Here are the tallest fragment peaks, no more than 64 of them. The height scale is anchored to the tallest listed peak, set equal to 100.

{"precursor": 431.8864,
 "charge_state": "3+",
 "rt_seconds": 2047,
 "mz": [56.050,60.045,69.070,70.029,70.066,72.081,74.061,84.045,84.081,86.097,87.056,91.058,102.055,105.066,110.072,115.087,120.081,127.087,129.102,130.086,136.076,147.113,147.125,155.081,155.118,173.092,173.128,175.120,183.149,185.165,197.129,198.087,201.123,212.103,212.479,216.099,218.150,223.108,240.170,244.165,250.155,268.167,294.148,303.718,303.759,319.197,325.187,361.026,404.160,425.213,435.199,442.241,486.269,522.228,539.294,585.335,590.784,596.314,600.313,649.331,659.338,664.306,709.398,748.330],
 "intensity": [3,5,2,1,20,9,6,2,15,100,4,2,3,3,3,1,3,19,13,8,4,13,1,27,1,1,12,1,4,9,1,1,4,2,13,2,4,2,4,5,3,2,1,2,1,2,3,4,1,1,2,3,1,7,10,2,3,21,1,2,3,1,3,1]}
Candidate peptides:
1. LSYRDPENTAK | 0.99
Molecular formula: C55H88N16O20 | Monoisotopic mass: 1292.6361 Da | Mass error: +1.0 ppm | Explained intensity: 63% | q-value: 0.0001 | From protein: Threonine--tRNA ligase (thrS, A0A3F3GWV5) | Location: 426-436 | Neutral mass: 1292.637 Da | Order not fixed by the main ion series: Y3-D5, P6-N8
Ions assigned:
ion	m/z
y1	147.113
y1++	74.061
y2	218.150
y3	319.197
y6	659.338
y10++	590.784
b2	201.123
y1-H2O	129.102
y1-NH3	130.086
a2	173.128
int(TA-H2O)	155.081
int(TA)	173.092
int(NT-H2O)	198.087
int(NT)	216.099
int(YRD)	435.199
int(SYRD)	522.228
immonium S	60.045
immonium P	70.066
immonium E-H2O	84.045
immonium K-NH3	84.081
immonium L/I	86.097
immonium N	87.056
immonium E	102.055
immonium Y	136.076

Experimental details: Sample origin: Fructobacillus tropaeoli. Sample conditions: strain: CRL 2034; material: cell-free extract; medium: MRSf; time: 24 h growth; extract: size-exclusion chromatography selenium peak fraction, trypsin digest. The digesting enzyme was trypsin. Instrument: Q Exactive HF (fragmentation by HCD).